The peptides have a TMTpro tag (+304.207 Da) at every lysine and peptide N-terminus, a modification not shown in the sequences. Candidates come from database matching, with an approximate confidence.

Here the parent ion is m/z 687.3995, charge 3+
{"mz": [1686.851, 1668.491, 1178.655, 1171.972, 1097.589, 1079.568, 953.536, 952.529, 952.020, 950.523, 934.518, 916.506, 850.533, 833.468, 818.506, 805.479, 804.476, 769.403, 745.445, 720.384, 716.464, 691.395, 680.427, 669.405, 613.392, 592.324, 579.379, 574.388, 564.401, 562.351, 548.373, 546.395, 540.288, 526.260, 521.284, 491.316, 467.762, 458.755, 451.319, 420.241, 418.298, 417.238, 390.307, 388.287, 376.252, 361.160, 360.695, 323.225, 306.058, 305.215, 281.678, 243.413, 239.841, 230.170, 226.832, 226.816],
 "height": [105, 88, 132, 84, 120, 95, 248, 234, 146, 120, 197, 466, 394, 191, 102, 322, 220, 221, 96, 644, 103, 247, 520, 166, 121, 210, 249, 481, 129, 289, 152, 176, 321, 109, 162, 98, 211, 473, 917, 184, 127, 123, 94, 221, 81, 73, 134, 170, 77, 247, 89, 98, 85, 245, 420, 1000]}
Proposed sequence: SEAQLTYLGLTQK - very high
Elemental formula: C80[13C]14H156N18[15N]4O28; Theoretical neutral mass: 2059.1811 Da; Error: -2.1 ppm; Bonds covered: 10 of 12; From protein: Outer membrane iron(III) dicitrate receptor (fecA, Q6MJW8); Protein positions: 238-250; Taxon: Bdellovibrio bacteriovorus; Residues whose order the peaks leave open: S1-E2, G9-L10
Peak assignments: {"y1": 451.32, "y2": 579.38, "y3": 680.43, "y5": 850.53, "b2": 521.28, "b3": 592.32, "b4": 720.38, "b5": 833.47, "b6": 934.52, "b7": 1097.59, "y2-NH3": 562.35, "y2-NH3++": 281.68, "b6-H2O": 916.51, "b7-H2O": 1079.57, "a5": 805.48, "cleaved tag": 305.22}

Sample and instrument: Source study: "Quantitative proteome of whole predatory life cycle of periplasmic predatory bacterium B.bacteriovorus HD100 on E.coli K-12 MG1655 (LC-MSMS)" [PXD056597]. The sample was obtained from Bdellovibrio bacteriovorus HD100. Conditions of this sample: strain: HD100 and K-12 MG1655; material: cell pellet; genotype: wild type; medium: Ca/HEPES buffer. Digestion of the proteins employed trypsin. Data were collected on Orbitrap Fusion Lumos.